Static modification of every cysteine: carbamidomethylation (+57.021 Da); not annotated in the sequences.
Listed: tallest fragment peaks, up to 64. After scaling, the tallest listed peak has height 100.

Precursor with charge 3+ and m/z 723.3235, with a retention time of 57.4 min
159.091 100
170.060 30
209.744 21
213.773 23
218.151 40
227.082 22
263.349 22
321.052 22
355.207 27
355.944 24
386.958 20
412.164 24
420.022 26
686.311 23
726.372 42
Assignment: WGEGHTNTMYHQHYAHAK
ID confidence: low
What each peak is:
159.091 100 Imm-W
170.060 30 unassigned
209.744 21 unassigned
213.773 23 unassigned
218.151 40 y2
227.082 22 unassigned
263.349 22 unassigned
321.052 22 unassigned
355.207 27 y3
355.944 24 unassigned
386.958 20 unassigned
412.164 24 b4-18
420.022 26 unassigned
686.311 23 unassigned
726.372 42 y6

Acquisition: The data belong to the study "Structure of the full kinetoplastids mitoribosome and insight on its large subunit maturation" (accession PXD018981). Species in the dataset: Leishmania tarentolae and Trypanosoma cruzi cruzi. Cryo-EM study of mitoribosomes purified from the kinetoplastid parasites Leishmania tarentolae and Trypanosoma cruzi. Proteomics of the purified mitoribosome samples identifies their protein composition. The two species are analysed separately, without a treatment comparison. Digestion protease: trypsin. Spectra from Q Exactive, fragmentation method HCD.